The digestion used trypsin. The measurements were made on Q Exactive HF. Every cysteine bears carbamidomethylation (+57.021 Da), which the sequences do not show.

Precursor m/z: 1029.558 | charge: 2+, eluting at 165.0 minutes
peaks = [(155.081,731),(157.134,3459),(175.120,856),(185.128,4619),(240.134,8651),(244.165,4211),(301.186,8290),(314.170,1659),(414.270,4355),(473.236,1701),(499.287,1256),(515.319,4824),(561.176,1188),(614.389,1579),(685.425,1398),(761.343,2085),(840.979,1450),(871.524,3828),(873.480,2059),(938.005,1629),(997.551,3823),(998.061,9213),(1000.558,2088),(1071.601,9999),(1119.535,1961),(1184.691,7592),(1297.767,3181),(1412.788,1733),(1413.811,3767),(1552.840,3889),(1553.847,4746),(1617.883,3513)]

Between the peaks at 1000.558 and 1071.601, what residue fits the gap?
A gap of 71.043 fits alanine (A), residue mass 71.037.

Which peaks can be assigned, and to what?
- 244.165: y2 +PK
- 301.186: y3 +G
- 414.270: y4 +L
- 515.319: y5 +T
- 614.389: y6 +V
- 685.425: y7 +A
- 871.524: y9 +SV
- 1000.558: y10 +E
- 1071.601: y11 +A
- 1184.691: y12 +L
- 1297.767: y13 +I
- 1412.788: y14 +D
- 185.128: b2 +AL
- 314.170: b3 +E
- 499.287: b5 +KG
- 761.343: b7 +M[+15.9949]D
- 157.134: a2
- 155.081: int(GP)

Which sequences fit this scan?
1) ALEKGM[+15.9949]DILAESVAVTLGPK | very high

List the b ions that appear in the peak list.
b2, b3, b5 and b7.

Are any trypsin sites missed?
1; cleavage was missed after K4.